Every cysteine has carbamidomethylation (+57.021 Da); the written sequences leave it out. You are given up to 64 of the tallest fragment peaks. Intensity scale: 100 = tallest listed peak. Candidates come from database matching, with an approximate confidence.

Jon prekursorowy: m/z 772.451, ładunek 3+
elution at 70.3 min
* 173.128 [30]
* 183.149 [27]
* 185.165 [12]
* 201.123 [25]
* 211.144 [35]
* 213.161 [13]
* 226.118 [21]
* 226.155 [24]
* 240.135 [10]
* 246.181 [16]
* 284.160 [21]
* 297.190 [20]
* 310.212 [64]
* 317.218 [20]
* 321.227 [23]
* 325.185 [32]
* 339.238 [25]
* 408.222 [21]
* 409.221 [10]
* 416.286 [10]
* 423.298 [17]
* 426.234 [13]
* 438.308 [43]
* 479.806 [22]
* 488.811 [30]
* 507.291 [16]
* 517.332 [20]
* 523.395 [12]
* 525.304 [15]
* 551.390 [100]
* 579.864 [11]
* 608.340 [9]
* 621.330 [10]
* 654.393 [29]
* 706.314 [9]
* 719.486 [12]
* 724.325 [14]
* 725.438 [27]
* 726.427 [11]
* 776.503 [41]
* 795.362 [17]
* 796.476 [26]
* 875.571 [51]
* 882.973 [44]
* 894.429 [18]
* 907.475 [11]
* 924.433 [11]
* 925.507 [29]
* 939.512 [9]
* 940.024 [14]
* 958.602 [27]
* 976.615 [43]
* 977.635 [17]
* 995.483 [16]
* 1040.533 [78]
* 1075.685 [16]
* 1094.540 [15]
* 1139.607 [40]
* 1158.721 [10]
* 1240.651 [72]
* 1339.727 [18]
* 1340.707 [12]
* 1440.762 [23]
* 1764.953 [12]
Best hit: KPIVIPAGVTVTVDEAAHTVAVK, confident, 99%
Formula: C105H179N27O31 | Calculated monoisotopic mass: 2314.3260 Da | Bonds covered: 19 of 22 | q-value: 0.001
Explained peaks: 246.181 -> y2, 317.218 -> y3, 416.286 -> y4, 517.332 -> y5, 654.393 -> y6, 725.438 -> y7, 796.476 -> y8, 925.507 -> y9, 1040.533 -> y10, 1139.607 -> y11, 1240.651 -> y12, 1339.727 -> y13, 1440.762 -> y14, 1764.953 -> y18, 882.973 -> y18²⁺, 939.512 -> y19²⁺, 226.155 -> b2, 339.238 -> b3, 438.308 -> b4, 551.390 -> b5, 719.486 -> b7, 776.503 -> b8, 875.571 -> b9, 976.615 -> b10, 488.811 -> b10²⁺, 1075.685 -> b11, 321.227 -> b3-H2O, 211.144 -> b4-NH3²⁺, 958.602 -> b10-H2O, 479.806 -> b10-H2O²⁺, 1158.721 -> b12-H2O, 579.864 -> b12-H2O²⁺, 523.395 -> a5, 173.128 -> VT-CO internal, 185.165 -> IV-CO internal, 201.123 -> VT internal, 213.161 -> IV internal, 226.118 -> PAG internal, 310.212 -> PIV internal, 325.185 -> PAGV internal, 409.221 -> AHTV internal, 423.298 -> PIVI internal, 426.234 -> PAGVT internal, 525.304 -> PAGVTV internal

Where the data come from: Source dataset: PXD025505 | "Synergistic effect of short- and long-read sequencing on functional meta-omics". Conditions of this sample: organism: human gut metagenome; material: feces; clinical group: healthy; extract: protein fraction from sequential DNA/RNA/protein extraction, in-gel tryptic digest. The proteins were cleaved with trypsin. Spectra were acquired on Q Exactive HF.